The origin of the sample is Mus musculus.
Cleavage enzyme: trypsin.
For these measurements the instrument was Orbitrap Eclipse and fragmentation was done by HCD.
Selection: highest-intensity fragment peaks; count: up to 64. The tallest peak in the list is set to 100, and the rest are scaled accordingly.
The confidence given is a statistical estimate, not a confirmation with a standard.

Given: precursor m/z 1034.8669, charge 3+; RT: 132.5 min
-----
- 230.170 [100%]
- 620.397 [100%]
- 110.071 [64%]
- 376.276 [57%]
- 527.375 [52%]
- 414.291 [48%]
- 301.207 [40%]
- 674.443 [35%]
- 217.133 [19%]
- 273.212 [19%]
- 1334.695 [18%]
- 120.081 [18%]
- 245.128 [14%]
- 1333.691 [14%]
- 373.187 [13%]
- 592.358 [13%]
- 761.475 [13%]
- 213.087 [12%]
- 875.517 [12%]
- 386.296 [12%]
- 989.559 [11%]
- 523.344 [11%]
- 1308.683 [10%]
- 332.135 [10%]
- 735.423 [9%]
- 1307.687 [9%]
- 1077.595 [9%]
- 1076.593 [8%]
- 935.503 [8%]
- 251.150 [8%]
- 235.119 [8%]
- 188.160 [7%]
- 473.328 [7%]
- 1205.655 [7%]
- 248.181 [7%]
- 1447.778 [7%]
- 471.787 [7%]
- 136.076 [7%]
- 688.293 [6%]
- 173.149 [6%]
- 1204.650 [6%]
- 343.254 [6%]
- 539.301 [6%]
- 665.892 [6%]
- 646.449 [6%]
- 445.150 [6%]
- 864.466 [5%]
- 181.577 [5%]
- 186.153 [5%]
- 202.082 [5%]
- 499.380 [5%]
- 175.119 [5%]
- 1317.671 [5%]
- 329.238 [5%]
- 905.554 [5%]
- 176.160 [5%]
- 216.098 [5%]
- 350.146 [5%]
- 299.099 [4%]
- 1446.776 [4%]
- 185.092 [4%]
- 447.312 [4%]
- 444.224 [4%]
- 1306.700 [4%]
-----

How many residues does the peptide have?
Peptide length = 23 residues.

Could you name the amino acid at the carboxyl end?
Lysine, symbol K.

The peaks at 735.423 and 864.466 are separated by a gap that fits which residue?
The difference is 129.043, which corresponds to glutamate (E), residue mass 129.043.

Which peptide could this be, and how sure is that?
(+229.16)-ALLFSNNSQELHPDPFQAEDPFK(+229.16)
Match probability: 99%

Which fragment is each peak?
376.276 y1 +K(+229.16); 523.344 y2 +F; 620.397 y3 +P; 735.423 y4 +D; 864.466 y5 +E; 935.503 y6 +A; 1307.687 y9 +PFQ; 301.207 b1 +(+229.16)-A; 414.291 b2 +L; 527.375 b3 +L; 674.443 b4 +F; 761.475 b5 +S; 875.517 b6 +N; 989.559 b7 +N; 1076.593 b8 +S; 1204.650 b9 +Q; 1333.691 b10 +E; 1446.776 b11 +L; 273.212 a1; 386.296 a2; 499.380 a3; 646.449 a4; 185.092 internal PD-CO; 202.082 internal SN; 213.087 internal PD; 216.098 internal SQ; 217.133 internal PF-CO; 235.119 internal HP; 245.128 internal PF; 251.150 internal LH; 350.146 internal HPD; 373.187 internal PFQ; 444.224 internal PFQA; 688.293 internal PFQAED; 110.071 imm. H; 120.081 imm. F; 230.170 cleaved tag; 1077.595 b8 isotope; 1205.655 b9 isotope; 1308.683 y9 isotope; 1334.695 b10 isotope; 1447.778 b11 isotope

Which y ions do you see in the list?
y1, y2, y3, y4, y5, y6 and y9.

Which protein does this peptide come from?
Epidermal growth factor receptor substrate 15-like 1 (Eps15l1, Q60902), residues 603 to 625.